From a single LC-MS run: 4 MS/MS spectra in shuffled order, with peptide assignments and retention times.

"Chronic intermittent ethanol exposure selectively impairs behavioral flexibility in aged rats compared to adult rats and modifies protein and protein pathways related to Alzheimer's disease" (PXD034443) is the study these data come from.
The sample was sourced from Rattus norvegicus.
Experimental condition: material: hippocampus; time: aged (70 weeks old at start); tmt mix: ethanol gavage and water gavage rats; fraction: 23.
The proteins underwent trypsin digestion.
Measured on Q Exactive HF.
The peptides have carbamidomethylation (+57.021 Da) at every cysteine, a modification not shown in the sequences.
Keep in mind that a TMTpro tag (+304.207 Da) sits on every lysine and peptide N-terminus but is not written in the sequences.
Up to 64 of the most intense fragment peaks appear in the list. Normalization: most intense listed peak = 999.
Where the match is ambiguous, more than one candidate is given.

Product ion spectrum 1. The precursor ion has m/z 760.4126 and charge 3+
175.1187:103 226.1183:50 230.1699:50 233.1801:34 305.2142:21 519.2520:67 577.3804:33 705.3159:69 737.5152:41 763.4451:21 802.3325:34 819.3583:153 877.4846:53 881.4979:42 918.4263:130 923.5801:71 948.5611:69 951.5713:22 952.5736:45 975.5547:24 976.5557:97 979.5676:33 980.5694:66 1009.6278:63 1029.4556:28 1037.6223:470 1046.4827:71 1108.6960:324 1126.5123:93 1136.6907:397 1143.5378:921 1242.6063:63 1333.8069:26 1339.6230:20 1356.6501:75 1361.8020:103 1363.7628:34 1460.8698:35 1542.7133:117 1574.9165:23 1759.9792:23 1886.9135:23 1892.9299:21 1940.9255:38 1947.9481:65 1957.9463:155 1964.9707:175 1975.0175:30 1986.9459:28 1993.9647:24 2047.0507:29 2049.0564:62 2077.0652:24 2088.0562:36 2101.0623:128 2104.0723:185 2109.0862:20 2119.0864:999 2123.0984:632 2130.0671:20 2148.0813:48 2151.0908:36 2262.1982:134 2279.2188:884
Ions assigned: y1 (175.1187), y4 (519.2520), y6 (705.3159), y7 (819.3583), y8 (918.4263), y9 (1046.4827), y10 (1143.5378), y11 (1242.6063), y12 (1356.6501), y14 (1542.7133), b1 (737.5152), b3 (923.5801), b4 (1037.6223), b5 (1136.6907), b7 (1361.8020), b8 (1460.8698), b9 (1574.9165), y7-NH3 (802.3325), y9-NH3 (1029.4556), y10-NH3 (1126.5123), y12-NH3 (1339.6230), a4 (1009.6278), a5 (1108.6960), a7 (1333.8069), precursor (2279.2188), intact tag (305.2142)
Proposed peptides:
- KGENVPQVNGENTER - 0.99
Retention time: 31.9 min

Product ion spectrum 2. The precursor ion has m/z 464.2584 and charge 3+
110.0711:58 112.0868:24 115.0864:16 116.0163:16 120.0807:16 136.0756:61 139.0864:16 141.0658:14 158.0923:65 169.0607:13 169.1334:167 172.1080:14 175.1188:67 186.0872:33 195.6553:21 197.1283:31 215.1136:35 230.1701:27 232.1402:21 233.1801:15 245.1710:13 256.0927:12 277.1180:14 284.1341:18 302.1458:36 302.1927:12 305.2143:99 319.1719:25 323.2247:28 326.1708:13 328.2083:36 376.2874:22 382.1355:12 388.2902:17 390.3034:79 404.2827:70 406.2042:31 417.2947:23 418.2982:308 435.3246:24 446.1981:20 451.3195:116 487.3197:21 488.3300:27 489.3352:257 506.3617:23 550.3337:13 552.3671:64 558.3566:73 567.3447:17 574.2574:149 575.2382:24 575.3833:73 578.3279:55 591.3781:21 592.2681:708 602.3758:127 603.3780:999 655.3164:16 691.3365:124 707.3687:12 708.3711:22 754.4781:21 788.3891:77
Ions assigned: y1 (175.1188), y2 (232.1402), y3 (319.1719), y4 (406.2042), y6 (592.2681), y7 (691.3365), y8 (788.3891), b1 (418.2982), b2 (489.3352), b3 (603.3780), y1-NH3 (158.0923), y2-NH3 (215.1136), y3-NH3 (302.1458), y5-NH3 (446.1981), y6-H2O (574.2574), y6-NH3 (575.2382), a1 (390.3034), a3 (575.3833), internal PV-CO (169.1334), internal AN (186.0872), internal PV (197.1283), internal PVE (326.1708), immonium R-NH3 (112.0868), intact tag (305.2143)
Proposed peptides:
- IANPVEGSSGR - 0.99
Retention time: 38.9 min

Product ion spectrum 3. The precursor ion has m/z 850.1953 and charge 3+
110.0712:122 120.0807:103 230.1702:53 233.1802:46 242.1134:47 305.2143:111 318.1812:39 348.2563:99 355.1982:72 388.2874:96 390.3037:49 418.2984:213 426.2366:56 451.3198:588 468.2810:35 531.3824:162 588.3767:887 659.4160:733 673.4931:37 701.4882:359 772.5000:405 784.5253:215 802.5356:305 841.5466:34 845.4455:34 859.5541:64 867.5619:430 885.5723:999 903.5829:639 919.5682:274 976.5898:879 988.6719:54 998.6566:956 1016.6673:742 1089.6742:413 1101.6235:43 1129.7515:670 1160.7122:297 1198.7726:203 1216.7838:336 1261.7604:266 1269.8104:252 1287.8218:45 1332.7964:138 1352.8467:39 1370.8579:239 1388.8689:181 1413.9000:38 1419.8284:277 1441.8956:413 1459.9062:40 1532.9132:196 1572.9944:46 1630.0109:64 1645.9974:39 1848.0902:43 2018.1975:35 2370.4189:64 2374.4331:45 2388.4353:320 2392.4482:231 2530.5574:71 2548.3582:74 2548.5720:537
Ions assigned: y1 (451.3198), y2 (588.3767), y3 (659.4160), y4 (772.5000), y5 (919.5682), y6 (976.5898), y7 (1089.6742), y8 (1160.7122), y9 (1261.7604), y10 (1332.7964), y11 (1419.8284), y12 (1532.9132), y13 (1645.9974), y15 (1848.0902), y17 (2018.1975), b1 (418.2984), b2 (531.3824), b4 (701.4882), b5 (802.5356), b6 (903.5829), b7 (1016.6673), b8 (1129.7515), b9 (1216.7838), b10 (1287.8218), b11 (1388.8689), b12 (1459.9062), b13 (1572.9944), b14 (1630.0109), b5-H2O (784.5253), b6-H2O (885.5723), b7-H2O (998.6566), b9-H2O (1198.7726), b10-H2O (1269.8104), b11-H2O (1370.8579), b12-H2O (1441.8956), a1 (390.3037), a4 (673.4931), a7 (988.6719), precursor (2548.5720), internal LGF (318.1812), immonium H (110.0712), immonium F (120.0807), intact tag (305.2143)
Proposed peptides:
- LLGLTTILSATALGFLAHK - 0.99
Retention time: 106.2 min

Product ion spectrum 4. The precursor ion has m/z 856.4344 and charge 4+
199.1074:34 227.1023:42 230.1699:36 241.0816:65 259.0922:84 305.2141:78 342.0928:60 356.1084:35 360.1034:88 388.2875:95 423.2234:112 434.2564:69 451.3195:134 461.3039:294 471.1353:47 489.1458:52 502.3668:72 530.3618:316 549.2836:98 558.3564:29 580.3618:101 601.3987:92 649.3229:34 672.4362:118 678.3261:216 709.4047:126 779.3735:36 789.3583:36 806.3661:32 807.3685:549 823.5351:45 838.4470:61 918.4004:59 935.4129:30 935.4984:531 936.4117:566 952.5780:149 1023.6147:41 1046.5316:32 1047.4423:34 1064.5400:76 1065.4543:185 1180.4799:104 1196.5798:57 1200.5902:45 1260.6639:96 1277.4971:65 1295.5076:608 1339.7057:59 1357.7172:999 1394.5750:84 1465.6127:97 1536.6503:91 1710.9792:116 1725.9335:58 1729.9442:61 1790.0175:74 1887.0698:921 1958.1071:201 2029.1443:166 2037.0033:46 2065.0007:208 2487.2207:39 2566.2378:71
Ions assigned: y1 (451.3195), y2 (580.3618), y3 (709.4047), y4 (838.4470), y5 (935.4984), y6 (1064.5400), y8 (1260.6639), y9 (1357.7172), y10 (1790.0175), y11 (1887.0698), y12 (1958.1071), y13 (2029.1443), b1 (434.2564), b2 (549.2836), b3 (678.3261), b4 (807.3685), b5 (936.4117), b6 (1065.4543), b7 (1180.4799), b8 (1295.5076), b9 (1394.5750), b10 (1465.6127), b11 (1536.6503), y6-H2O (1046.5316), y9-H2O (1339.7057), b4-H2O (789.3583), b5-H2O (918.4004), b6-H2O (1047.4423), b8-H2O (1277.4971), a4 (779.3735), internal EP-CO (199.1074), internal EP (227.1023), internal EE-H2O (241.0816), internal EE (259.0922), internal EDD-H2O (342.0928), internal EDD (360.1034), internal PPVE (423.2234), internal EEDD (489.1458), internal PK-CO (502.3668), internal PK (530.3618), internal APK (601.3987), internal PPVEPE (649.3229), internal AAPK (672.4362), internal PKPPV (823.5351), internal PKPPVE (952.5780), intact tag (305.2141)
Proposed peptides:
- EDEEEEDDVAAPKPPVEPEEEK - 0.99
Retention time: 55.5 min